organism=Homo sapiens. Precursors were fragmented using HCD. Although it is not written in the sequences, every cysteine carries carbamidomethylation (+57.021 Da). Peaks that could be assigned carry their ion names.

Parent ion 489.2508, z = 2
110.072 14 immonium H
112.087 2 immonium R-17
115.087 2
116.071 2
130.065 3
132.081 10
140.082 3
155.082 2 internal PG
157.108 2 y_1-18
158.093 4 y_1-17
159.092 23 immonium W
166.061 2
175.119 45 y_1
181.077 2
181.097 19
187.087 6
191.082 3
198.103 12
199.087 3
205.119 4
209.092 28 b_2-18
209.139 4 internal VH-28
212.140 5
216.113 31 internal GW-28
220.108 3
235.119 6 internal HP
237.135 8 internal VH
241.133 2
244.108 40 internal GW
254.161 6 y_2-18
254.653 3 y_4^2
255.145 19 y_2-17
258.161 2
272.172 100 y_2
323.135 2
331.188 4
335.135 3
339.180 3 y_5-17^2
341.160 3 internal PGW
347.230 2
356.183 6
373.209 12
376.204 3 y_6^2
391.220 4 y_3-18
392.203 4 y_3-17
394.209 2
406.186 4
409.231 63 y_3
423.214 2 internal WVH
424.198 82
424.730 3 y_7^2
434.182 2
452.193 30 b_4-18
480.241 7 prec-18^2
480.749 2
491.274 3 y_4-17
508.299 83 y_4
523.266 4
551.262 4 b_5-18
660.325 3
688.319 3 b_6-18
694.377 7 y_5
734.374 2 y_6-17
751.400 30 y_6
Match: EPGWVHPR - secure, 99%
Bond coverage: 7 of 7; Protein match: Galactosylgalactosylxylosylprotein 3-beta-glucuronosyltransferase 3 (B3GAT3, O94766); Species: Homo sapiens; Precursor neutral mass: 976.487 Da; Order not shown by the fragments: none